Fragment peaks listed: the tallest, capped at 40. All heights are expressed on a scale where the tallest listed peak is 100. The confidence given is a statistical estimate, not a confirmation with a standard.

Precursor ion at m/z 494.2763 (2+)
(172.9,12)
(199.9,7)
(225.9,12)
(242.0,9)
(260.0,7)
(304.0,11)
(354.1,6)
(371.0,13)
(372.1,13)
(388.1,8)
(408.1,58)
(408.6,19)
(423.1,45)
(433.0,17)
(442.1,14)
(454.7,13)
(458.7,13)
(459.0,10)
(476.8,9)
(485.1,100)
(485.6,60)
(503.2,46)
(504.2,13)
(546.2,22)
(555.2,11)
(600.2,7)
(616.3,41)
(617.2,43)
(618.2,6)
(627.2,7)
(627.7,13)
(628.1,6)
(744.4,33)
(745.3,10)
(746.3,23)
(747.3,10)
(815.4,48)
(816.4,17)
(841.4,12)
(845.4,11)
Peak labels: [(260.0, "y2"), (388.1, "y3"), (503.2, "y4"), (616.3, "y5"), (744.4, "y6"), (815.4, "y7"), (408.1, "y7++"), (458.7, "y8++"), (172.9, "b2"), (372.1, "b4"), (600.2, "b6"), (841.4, "b8"), (354.1, "b4-H2O"), (485.6, "precursor-H2O++"), (504.2, "y4 M+1"), (745.3, "y6 M+1"), (816.4, "y7 M+1")]
Peptide candidates:
  ATAQLDQLK: 99%
Modified residues: none | Monoisotopic mass: 986.5397 Da | Matched intensity: 48% | Bonds covered: 8 of 8 | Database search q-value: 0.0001 | Neutral mass: 986.538 Da

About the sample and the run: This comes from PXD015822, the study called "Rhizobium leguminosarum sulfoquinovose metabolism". Sample: Rhizobium cf. leguminosarum. Experimental condition: material: whole cell lysate; treatment: sulfoquinovose. The enzyme used for digestion was trypsin. The spectra come from LTQ Orbitrap Elite, and fragmentation was by CID. Fragments were measured at unit resolution, so match them within 0.5 m/z.